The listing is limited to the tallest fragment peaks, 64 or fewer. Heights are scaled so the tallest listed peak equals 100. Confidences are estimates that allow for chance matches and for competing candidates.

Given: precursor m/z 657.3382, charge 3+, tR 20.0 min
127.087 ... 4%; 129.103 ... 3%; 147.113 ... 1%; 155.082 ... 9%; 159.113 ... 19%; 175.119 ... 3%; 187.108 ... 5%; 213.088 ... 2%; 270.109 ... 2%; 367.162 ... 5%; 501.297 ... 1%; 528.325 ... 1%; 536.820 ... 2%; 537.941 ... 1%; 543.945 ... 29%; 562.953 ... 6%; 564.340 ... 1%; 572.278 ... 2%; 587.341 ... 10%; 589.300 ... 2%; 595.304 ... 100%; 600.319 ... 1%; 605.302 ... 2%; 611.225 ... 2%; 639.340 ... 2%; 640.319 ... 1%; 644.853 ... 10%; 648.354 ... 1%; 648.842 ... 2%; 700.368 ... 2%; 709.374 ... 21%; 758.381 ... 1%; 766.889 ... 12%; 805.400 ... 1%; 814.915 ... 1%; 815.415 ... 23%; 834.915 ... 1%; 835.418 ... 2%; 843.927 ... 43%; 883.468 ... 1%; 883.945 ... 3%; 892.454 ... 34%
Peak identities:
internal PG-CO: 127.087
internal PG: 155.082
a2+: 159.113
y1+: 175.119
b2+: 187.108
internal PD: 213.088
internal GPD: 270.109
internal PGPD: 367.162
y9++: 501.297
y10++: 536.820
y16+++: 562.953
y11++: 587.341
y17+++: 595.304
y5-NH3+: 600.319
y12++: 644.853
y13-H2O++: 700.368
y13++: 709.374
y14-NH3++: 758.381
y14++: 766.889
y15++: 815.415
y16-H2O++: 834.915
y16-NH3++: 835.418
y16++: 843.927
y17-NH3++: 883.945
y17++: 892.454
First choice: SVPGPDEDTATIAVQSARR 80% / SVPGPDEDTATISVQAARR 15%
More than one peptide fits the precursor and some of the fragments.

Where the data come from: The study's record names Nitratidesulfovibrio vulgaris str. Hildenborough and Methanococcus maripaludis S2. Experimental condition: treatment: monoculture; material: whole cells; medium: CCMA medium, anaerobic, 37 °C; time: stationary phase. Digestion: trypsin. Spectra were recorded on Orbitrap Exploris 480 using HCD fragmentation.